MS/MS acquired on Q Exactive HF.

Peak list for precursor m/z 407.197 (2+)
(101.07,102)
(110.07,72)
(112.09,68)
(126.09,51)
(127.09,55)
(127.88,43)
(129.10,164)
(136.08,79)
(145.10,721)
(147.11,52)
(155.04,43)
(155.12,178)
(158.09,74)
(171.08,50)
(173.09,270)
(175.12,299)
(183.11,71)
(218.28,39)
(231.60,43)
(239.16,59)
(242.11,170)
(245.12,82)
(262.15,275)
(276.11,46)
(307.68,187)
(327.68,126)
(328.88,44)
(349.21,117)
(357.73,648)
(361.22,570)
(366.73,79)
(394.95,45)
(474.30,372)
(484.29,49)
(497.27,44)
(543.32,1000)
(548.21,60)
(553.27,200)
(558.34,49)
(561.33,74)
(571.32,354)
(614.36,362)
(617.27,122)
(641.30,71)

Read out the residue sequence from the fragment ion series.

Since the precursor at m/z 407.197 has charge 2+, its neutral mass is 812.379 Da.

With water plus a proton (19.018) as the starting point, the y ladder from the C-terminus reads:
y1 175.12: +156.10 = R
y2 262.15: +87.03 = S
y3 361.22: +99.07 = V
y4 474.30: +113.08 = L/I
y5 641.30: +167.00 = S(+79.97)
MH+ exceeds the last y ion by 172.09, corresponding to a gap (could be A + T, in either order)

These singly charged ions give only part of the sequence: [gap 172.09]S[Phospho]LVSR. Leu and Ile weigh the same, so both are written L.

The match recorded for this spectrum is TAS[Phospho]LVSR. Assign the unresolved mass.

172.09: TA, 172.085 by calculation
Peptide mass: 812.379 Da (calculated).

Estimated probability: 0.99
Fragment assignments:
| m/z | ion |
|---|---|
| 175.12 | y1 |
| 262.15 | y2 |
| 361.22 | y3 |
| 474.30 | y4 |
| 641.30 | y5 |
| 173.09 | b2 |
| 158.09 | y1-NH3 |
| 245.12 | y2-NH3 |
| 543.32 | y5-H3PO4 |
| 614.36 | y6-H3PO4 |
| 307.68 | y6-H3PO4(2+) |
| 242.11 | b3-H3PO4 |
| 145.10 | a2 |
| 112.09 | imm. R-NH3 |